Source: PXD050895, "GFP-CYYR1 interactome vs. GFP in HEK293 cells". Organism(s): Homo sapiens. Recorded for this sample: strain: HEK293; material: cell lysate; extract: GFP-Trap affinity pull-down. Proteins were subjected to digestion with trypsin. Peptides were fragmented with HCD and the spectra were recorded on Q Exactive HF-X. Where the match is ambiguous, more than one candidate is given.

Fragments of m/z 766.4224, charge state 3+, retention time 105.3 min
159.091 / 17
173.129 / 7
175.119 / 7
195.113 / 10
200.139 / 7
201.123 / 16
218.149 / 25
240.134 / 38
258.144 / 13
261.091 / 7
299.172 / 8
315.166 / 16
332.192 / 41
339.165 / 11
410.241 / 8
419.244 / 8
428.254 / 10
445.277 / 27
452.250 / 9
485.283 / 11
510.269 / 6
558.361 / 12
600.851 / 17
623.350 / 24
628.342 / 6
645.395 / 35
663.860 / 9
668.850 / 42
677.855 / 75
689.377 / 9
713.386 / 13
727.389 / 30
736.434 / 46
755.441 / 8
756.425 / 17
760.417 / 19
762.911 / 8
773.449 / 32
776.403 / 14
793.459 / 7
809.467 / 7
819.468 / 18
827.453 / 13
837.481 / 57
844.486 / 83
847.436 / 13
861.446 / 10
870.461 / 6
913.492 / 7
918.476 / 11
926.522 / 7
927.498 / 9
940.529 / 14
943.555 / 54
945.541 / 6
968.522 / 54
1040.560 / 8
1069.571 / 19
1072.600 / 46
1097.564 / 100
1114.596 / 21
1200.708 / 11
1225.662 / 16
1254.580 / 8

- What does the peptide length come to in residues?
  20 residues.

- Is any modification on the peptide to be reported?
  Yes, modified as follows: cyclisation to pyroglutamate on the N-terminus.

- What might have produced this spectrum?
  (pyro)-QLREILTMEKEVAQSLLNAK
Match confidence: almost certain

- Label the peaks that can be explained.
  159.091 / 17 [?]
173.129 / 7 [?]
175.119 / 7 [?]
195.113 / 10 [?]
200.139 / 7 [y2-18]
201.123 / 16 [y2-17]
218.149 / 25 [y2]
240.134 / 38 [int(EK-18)]
258.144 / 13 [int(EK)]
261.091 / 7 [int(ME)]
299.172 / 8 [int(VAQ)]
315.166 / 16 [y3-17]
332.192 / 41 [y3]
339.165 / 11 [?]
410.241 / 8 [b7-18(2+)]
419.244 / 8 [b7(2+)]
428.254 / 10 [y4-17]
445.277 / 27 [y4]
452.250 / 9 [?]
485.283 / 11 [?]
510.269 / 6 [b4]
558.361 / 12 [y5]
600.851 / 17 [y11(2+)]
623.350 / 24 [b5]
628.342 / 6 [?]
645.395 / 35 [y6]
663.860 / 9 [?]
668.850 / 42 [b11-18(2+)]
677.855 / 75 [b11(2+)]
689.377 / 9 [?]
713.386 / 13 [?]
727.389 / 30 [b12(2+)]
736.434 / 46 [b6]
755.441 / 8 [y7-18]
756.425 / 17 [y7-17]
760.417 / 19 [parent-18(3+)]
762.911 / 8 [b13(2+)]
773.449 / 32 [y7]
776.403 / 14 [?]
793.459 / 7 [?]
809.467 / 7 [?]
819.468 / 18 [b7-18]
827.453 / 13 [?]
837.481 / 57 [b7]
844.486 / 83 [y8]
847.436 / 13 [?]
861.446 / 10 [b15-18(2+)]
870.461 / 6 [b15(2+)]
913.492 / 7 [?]
918.476 / 11 [b16-17(2+)]
926.522 / 7 [y9-17]
927.498 / 9 [?]
940.529 / 14 [a8]
943.555 / 54 [y9]
945.541 / 6 [?]
968.522 / 54 [b8]
1040.560 / 8 [b18(2+)]
1069.571 / 19 [a9]
1072.600 / 46 [y10]
1097.564 / 100 [b9]
1114.596 / 21 [?]
1200.708 / 11 [?]
1225.662 / 16 [b10]
1254.580 / 8 [?]

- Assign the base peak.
  m/z 1097.564 corresponds to b9, i.e. the first 9 residues (QLREILTME), charge 1+.

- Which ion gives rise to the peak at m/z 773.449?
  You are looking at y7 at m/z 773.449, which corresponds to the last 7 residues (QSLLNAK), charge 1+.

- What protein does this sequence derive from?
  Kinetochore protein Spc24 (SPC24, Q8NBT2), residues 51 to 70.